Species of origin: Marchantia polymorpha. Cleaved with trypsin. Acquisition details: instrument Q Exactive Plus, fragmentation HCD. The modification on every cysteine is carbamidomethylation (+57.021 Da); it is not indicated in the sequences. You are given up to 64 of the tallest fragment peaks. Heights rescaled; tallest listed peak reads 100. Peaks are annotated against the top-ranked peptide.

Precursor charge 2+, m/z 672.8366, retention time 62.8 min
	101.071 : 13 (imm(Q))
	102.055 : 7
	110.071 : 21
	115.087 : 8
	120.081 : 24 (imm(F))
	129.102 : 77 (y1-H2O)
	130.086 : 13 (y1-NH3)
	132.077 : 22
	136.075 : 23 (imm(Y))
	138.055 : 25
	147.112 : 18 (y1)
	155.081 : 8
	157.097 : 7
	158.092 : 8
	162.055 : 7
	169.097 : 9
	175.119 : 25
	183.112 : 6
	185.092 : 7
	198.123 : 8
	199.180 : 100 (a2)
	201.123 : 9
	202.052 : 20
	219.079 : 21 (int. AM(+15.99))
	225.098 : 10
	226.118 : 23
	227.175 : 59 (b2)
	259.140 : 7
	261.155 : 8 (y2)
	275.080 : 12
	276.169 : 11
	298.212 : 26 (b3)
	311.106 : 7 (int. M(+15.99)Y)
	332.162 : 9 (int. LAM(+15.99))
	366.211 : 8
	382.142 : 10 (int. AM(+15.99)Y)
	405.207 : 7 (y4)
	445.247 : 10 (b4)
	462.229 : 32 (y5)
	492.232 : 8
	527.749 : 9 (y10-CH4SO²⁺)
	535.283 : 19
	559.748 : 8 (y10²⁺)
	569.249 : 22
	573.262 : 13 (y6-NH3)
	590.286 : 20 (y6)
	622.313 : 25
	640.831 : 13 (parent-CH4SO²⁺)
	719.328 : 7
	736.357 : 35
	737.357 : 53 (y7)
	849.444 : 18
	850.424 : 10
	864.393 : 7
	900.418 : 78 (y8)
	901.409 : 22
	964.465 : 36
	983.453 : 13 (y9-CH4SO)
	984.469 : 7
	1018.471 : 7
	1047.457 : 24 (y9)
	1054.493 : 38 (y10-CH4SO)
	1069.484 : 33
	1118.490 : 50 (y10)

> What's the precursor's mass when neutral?
1343.659 Da, which is the difference m/z − 1.00728 multiplied by 2.

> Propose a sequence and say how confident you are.
LLAM(+15.99)YFQGGSNK (99%)

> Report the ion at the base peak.
At m/z 199.180: a2, corresponding to the first 2 residues (LL), charge 1+, minus CO.

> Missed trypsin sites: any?
Zero missed sites.

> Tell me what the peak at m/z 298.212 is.
m/z 298.212 = b3; the first 3 residues (LLA), charge 1+.